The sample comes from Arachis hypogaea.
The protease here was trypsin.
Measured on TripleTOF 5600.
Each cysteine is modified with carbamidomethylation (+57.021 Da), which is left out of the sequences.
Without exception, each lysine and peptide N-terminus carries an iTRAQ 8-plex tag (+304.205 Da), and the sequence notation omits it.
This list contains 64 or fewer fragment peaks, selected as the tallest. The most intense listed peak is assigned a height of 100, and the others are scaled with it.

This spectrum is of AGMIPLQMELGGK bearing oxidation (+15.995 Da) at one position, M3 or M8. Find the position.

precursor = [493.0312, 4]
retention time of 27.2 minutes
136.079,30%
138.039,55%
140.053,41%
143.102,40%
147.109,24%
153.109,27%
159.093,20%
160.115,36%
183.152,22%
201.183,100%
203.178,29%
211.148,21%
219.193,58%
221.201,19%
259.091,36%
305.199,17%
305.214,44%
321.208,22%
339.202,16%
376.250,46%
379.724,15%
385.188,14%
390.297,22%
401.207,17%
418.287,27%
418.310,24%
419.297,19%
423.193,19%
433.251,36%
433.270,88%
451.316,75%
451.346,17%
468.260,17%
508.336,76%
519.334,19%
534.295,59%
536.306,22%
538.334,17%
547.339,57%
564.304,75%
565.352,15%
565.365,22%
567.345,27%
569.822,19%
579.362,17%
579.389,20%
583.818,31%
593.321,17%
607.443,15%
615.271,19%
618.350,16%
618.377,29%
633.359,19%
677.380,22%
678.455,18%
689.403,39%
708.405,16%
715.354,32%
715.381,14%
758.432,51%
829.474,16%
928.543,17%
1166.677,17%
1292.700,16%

The assignment to M8 agrees with b3 at 564.304 and y9 at 1292.700, while the assignment to M3 does not. The modification is assigned to M8: AGMIPLQM[Oxidation]ELGGK.

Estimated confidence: probable, 85%
Identified fragments:
b2	433.270
y2	508.336
y1	451.316
b3	564.304
b1	376.250
cleaved tag	305.214
a3	536.306
y3	565.365
y4	678.455
internal PLQ	339.202
y9	1292.700